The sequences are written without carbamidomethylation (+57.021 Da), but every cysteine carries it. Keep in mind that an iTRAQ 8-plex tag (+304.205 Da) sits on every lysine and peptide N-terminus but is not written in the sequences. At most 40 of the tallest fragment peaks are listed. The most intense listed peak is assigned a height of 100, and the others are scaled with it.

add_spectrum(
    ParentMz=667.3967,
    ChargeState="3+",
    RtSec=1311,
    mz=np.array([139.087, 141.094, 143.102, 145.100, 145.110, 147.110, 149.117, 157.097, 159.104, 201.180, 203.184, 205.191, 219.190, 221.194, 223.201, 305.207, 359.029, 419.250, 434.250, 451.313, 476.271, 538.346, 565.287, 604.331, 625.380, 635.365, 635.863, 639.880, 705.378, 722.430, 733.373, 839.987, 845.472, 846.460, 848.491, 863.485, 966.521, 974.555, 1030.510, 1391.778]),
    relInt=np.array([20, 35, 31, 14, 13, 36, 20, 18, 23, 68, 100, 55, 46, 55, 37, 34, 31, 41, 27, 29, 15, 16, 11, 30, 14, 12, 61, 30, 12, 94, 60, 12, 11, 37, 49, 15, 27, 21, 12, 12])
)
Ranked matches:
1. NGQEIKPSSK: secure
Modified residues: only the fixed ones
Cleavages seen: 9 of 9
Fragment assignments:
451.313 → y1 +K
538.346 → y2 +S
625.380 → y3 +S
722.430 → y4 +P
419.250 → b1 +N
476.271 → b2 +G
604.331 → b3 +Q
733.373 → b4 +E
846.460 → b5 +I
639.880 → b6^2+ +K
705.378 → a4

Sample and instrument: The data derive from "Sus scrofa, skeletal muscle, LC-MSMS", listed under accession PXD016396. Organism(s): Sus scrofa domesticus. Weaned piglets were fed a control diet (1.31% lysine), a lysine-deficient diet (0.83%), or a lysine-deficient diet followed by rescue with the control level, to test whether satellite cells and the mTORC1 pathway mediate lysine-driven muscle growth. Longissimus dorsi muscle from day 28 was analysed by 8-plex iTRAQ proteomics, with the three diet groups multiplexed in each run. Experimental condition: run type: fraction series; strain: Duroc x Landrace x Large White crossbred; material: longissimus dorsi skeletal muscle; multiplexed diets: control (1.31% lysine), lysine deficiency (0.83% lysine), lysine rescue, pooled reference; fraction: 10. Digestion enzyme: trypsin. Instrument and fragmentation method: Orbitrap Fusion, HCD.